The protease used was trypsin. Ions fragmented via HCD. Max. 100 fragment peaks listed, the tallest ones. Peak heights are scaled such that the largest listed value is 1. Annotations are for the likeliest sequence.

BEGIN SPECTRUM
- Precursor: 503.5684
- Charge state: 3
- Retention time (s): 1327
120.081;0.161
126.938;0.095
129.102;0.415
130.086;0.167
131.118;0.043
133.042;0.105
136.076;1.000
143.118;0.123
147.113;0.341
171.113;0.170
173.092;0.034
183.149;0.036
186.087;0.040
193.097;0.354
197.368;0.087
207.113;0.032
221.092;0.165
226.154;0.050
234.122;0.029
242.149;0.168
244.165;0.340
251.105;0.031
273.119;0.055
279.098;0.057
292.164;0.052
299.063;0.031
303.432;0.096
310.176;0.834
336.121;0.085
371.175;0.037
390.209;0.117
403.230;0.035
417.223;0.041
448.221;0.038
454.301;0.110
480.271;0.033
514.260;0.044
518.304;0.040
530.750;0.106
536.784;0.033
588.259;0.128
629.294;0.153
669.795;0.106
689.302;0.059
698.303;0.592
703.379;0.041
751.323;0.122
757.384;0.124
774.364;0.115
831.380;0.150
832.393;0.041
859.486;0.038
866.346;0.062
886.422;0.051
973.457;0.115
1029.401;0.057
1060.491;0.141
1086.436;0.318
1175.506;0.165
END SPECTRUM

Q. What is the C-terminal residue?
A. It is lysine (K).

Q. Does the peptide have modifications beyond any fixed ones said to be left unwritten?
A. Nope.

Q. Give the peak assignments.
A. 147.113 y1 | 310.176 y2 | 629.294 y5 | 757.384 y6 | 886.422 y7 | 973.457 y8 | 1060.491 y9 | 530.750 y9++ | 1175.506 y10 | 588.259 y10++ | 669.795 y11++ | 698.303 y12++ | 171.113 b2 | 129.102 y1-H2O | 130.086 y1-NH3 | 292.164 y2-H2O | 689.302 y12-H2O++ | 143.118 a2 | 193.097 int. GY-CO | 221.092 int. GY | 279.098 int. YD | 120.081 imm F | 136.076 imm Y

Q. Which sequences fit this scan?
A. IGYDSSEKGFDYK
Confidence: almost certain, 99%
Other contenders: none close